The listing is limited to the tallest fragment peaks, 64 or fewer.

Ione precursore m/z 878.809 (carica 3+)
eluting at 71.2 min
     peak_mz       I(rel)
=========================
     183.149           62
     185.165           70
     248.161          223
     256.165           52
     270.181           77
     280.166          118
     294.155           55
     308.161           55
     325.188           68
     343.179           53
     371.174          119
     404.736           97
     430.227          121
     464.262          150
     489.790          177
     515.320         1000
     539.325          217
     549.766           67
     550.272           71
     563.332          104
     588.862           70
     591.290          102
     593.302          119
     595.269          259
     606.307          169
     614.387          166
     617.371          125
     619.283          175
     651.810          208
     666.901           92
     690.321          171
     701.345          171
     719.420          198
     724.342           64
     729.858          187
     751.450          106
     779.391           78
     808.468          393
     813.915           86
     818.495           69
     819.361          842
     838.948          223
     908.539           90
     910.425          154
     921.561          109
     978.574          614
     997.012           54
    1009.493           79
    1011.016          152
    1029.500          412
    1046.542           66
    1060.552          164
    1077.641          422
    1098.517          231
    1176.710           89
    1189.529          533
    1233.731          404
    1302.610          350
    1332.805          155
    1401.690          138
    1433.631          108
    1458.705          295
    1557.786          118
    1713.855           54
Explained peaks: {"y(2)": 248.161, "VGV internal": 256.165, "IVG internal": 270.181, "GHV internal": 294.155, "PIC[+57.0215] internal": 371.174, "y(8)++": 404.736, "y(10)++": 489.790, "y(5)": 515.320, "y(11)++": 539.325, "y(12)++": 588.862, "a(6)": 591.290, "b(11)++": 595.269, "y(6)": 614.387, "y(13)++": 617.371, "b(6)": 619.283, "b(12)++": 651.810, "y(14)++": 666.901, "b(7)": 690.321, "b(13)++": 701.345, "b(14)++": 729.858, "y(7)": 751.450, "b(15)++": 779.391, "y(8)": 808.468, "b(8)": 819.361, "y(18)++": 908.539, "y(9)": 921.561, "y(10)": 978.574, "b(20)++": 1011.016, "b(10)": 1029.500, "b(21)++": 1060.552, "y(11)": 1077.641, "y(12)": 1176.710, "b(11)": 1189.529, "y(13)": 1233.731, "b(12)": 1302.610, "y(14)": 1332.805, "b(13)": 1401.690, "b(14)": 1458.705, "b(15)": 1557.786, "b(17)": 1713.855}
Peptide matches: {"[-17.0265]-QALEGHAEPIC[+57.0215]IVGVVGIGHVPGITK": "near certain, 99%"}
PTMs: cyclisation to pyroglutamate on the N-terminus and carbamidomethylation on C11 | Molecular formula: C118H192N32O34S | Backbone bonds with an ion: 16 of 25 | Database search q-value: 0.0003 | Neutral mass: 2633.405 Da | Residues whose order the peaks leave open: Q1-H6, P9-I10, P22-I24, T25-K26

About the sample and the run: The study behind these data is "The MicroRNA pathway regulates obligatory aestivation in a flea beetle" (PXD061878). The sample was obtained from Psylliodes chrysocephalus. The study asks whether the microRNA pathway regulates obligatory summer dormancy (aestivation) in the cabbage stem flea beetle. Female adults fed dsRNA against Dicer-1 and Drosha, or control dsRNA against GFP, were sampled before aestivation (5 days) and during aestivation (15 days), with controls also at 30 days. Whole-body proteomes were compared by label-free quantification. Conditions of this sample: material: whole body, adult females (pool of 4). Protein digestion was performed with trypsin. Instrument: Q Exactive, HCD.